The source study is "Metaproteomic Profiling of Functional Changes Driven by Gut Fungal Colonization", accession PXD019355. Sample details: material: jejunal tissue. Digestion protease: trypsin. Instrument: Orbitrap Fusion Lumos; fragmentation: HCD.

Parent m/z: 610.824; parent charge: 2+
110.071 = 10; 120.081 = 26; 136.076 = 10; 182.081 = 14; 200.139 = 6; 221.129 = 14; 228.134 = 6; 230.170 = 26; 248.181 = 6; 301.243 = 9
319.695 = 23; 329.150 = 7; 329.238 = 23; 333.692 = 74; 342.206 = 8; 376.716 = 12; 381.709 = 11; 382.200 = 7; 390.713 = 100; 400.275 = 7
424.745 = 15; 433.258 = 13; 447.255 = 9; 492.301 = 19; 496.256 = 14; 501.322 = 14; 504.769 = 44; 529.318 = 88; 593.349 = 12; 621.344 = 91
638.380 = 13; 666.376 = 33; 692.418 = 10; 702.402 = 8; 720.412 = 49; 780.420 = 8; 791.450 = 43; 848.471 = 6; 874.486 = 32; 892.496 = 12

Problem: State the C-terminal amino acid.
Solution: Residue: tyrosine (Y).

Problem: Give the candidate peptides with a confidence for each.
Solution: [+229.1629]-VYEVATFY, probability 99%

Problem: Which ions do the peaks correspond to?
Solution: {"y1": 182.081, "y2": 329.150, "b1": 329.238, "b2": 492.301, "b3": 621.344, "b4": 720.412, "b5": 791.450, "b6": 892.496, "b4-H2O": 702.402, "b6-H2O": 874.486, "a1": 301.243, "a3": 593.349, "a4": 692.418, "immonium F": 120.081, "immonium Y": 136.076, "whole tag": 230.170}

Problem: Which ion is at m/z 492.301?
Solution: What appears at m/z 492.301 is b2, namely the first 2 residues (VY), charge 1+.

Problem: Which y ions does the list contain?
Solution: y1 and y2.

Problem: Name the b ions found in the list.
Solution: b1, b2, b3, b4, b5 and b6.